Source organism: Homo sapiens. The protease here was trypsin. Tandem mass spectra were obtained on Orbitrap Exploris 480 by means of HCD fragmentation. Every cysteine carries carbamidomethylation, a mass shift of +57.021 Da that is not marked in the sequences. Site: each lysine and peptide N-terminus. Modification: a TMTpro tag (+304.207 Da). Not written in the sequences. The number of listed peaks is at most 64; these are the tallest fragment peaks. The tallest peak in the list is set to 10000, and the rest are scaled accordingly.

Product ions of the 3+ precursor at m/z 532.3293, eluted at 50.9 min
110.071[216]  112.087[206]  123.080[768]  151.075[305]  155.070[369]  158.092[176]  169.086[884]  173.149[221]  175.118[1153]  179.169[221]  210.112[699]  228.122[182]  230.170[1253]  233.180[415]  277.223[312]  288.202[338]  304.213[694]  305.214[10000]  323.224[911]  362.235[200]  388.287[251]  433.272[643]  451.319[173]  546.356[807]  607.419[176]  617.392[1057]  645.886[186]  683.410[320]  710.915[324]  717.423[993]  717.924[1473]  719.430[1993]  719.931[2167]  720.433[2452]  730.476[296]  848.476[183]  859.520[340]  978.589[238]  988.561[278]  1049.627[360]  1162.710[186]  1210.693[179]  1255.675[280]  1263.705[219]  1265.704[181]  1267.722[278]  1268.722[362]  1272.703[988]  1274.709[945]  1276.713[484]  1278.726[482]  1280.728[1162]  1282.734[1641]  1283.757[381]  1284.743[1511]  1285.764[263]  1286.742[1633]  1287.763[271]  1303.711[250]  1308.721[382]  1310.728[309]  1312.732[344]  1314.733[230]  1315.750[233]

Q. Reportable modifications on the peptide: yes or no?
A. No, none.

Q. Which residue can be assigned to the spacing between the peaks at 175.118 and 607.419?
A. It works out to 432.301, which fits lysine (K) with a TMTpro tag (residue mass 432.302).

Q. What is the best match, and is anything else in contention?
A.
1. GALALEEKR [0.99]

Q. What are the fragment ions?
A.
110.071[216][?]  112.087[206][imm R-NH3]  123.080[768][?]  151.075[305][?]  155.070[369][?]  158.092[176][y1-NH3]  169.086[884][?]  173.149[221][?]  175.118[1153][y1]  179.169[221][?]  210.112[699][?]  228.122[182][?]  230.170[1253][?]  233.180[415][?]  277.223[312][?]  288.202[338][?]  304.213[694][y2++]  305.214[10000][tag ion]  323.224[911][?]  362.235[200][b1]  388.287[251][?]  433.272[643][b2]  451.319[173][?]  546.356[807][b3]  607.419[176][y2]  617.392[1057][b4]  645.886[186][?]  683.410[320][?]  710.915[324][?]  717.423[993][?]  717.924[1473][?]  719.430[1993][y3-NH3]  719.931[2167][?]  720.433[2452][?]  730.476[296][b5]  848.476[183][y4-NH3]  859.520[340][b6]  978.589[238][y5]  988.561[278][b7]  1049.627[360][y6]  1162.710[186][y7]  1210.693[179][?]  1255.675[280][?]  1263.705[219][?]  1265.704[181][?]  1267.722[278][?]  1268.722[362][?]  1272.703[988][?]  1274.709[945][?]  1276.713[484][?]  1278.726[482][?]  1280.728[1162][?]  1282.734[1641][?]  1283.757[381][?]  1284.743[1511][?]  1285.764[263][?]  1286.742[1633][?]  1287.763[271][?]  1303.711[250][?]  1308.721[382][?]  1310.728[309][?]  1312.732[344][?]  1314.733[230][?]  1315.750[233][?]

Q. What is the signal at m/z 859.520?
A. You are looking at b6 at m/z 859.520, which corresponds to the first 6 residues (GALALE), charge 1+.

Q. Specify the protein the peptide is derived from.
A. Myosin-9 (MYH9, P35579), residues 1717 to 1725.